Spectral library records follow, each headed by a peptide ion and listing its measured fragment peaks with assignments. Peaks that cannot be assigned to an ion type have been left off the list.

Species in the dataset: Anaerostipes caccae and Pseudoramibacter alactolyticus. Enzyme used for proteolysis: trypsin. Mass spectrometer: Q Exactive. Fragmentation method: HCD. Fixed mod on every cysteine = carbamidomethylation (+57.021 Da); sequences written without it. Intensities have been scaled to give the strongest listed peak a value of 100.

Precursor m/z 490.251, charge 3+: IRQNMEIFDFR
102.0553;19 = imm E
104.0532;27 = imm M
120.0811;52 = imm F
158.0921;6 = y(1)-NH3
175.1196;17 = y(1)
263.1032;8 = FD internal
305.1613;5 = y(2)-NH3
322.1876;100 = y(2)
437.2119;17 = y(3)
495.2734;6 = b(4)-NH3
512.2941;61 = b(4)
584.2819;48 = y(4)
643.3304;21 = b(5)
697.3678;35 = y(5)
744.3767;18 = a(6)
755.3545;6 = b(6)-NH3
772.3784;48 = b(6)
808.3975;7 = y(6)-H2O
826.4057;17 = y(6)
885.4493;7 = b(7)
Match confidence: 99%

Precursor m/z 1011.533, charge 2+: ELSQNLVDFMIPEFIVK
147.1122;8 = y(1)
185.1650;13 = LV-CO internal
213.1599;17 = LV internal
215.1364;9 = a(2)
216.0963;11 = SQ internal
227.1022;24 = PE internal
243.1337;9 = b(2)
246.1811;9 = y(2)
327.2025;10 = NLV internal
330.1404;9 = SQN internal
340.1871;10 = IPE internal
374.1694;31 = PEF internal
506.3322;10 = y(4)
554.2532;17 = b(5)-H2O
555.2452;15 = b(5)-NH3
572.2631;15 = b(5)
667.3369;24 = b(6)-H2O
668.3266;15 = b(6)-NH3
732.4290;100 = y(6)
845.5073;19 = y(7)
976.5568;15 = y(8)
1123.6171;20 = y(9)
1238.6370;56 = y(10)
1337.7104;44 = y(11)
Match confidence: 99%

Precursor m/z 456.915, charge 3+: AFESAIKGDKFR
102.0556;10 = imm E
120.0810;100 = imm F
157.1338;5 = AI-CO internal
159.0767;8 = SA internal
175.1185;13 = y(1)
185.1283;4 = AI internal
189.0877;3 = ES-CO internal
191.1178;54 = a(2)
199.0718;5 = ES-H2O internal
217.0814;3 = ES internal
219.1129;15 = b(2)
249.1234;10 = FE-CO internal
270.1077;7 = ESA-H2O internal
277.1179;5 = FE internal
288.1185;8 = ESA internal
322.1870;4 = y(2)
375.7159;9 = y(6)++
432.2555;7 = y(7)++
450.2820;14 = y(3)
467.7775;8 = y(8)++
511.2936;25 = y(9)++
566.8094;24 = y(10)-H2O++
575.8149;30 = y(10)++
622.3303;37 = y(5)
649.3451;9 = y(11)++
750.4269;34 = y(6)
863.5046;5 = y(7)
1021.5704;4 = y(9)
Match confidence: 99%

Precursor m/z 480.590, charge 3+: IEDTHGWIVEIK
102.0555;25 = imm E
110.0717;53 = imm H
129.1023;65 = y(1)-H2O
130.0864;51 = y(1)-NH3
147.1129;100 = y(1)
195.0878;12 = HG internal
215.1391;55 = a(2)
229.1179;13 = VE internal
239.1145;12 = TH internal
242.1863;11 = y(2)-H2O
243.1339;17 = b(2)
244.1080;11 = GW internal
260.1967;83 = y(2)
342.2014;10 = IVE internal
357.1926;11 = GWI internal
371.2296;19 = y(3)-H2O
389.2396;17 = y(3)
411.1624;10 = DTHG internal
483.1833;10 = EDTH internal
488.3080;19 = y(4)
491.2780;34 = y(8)++
541.8038;20 = y(9)++
599.3161;15 = y(10)++
601.3953;18 = y(5)
654.8314;34 = y(11)-H2O++
663.8370;43 = y(11)++
839.3693;40 = b(7)
844.4957;58 = y(7)
952.4506;8 = b(8)
Match confidence: 99%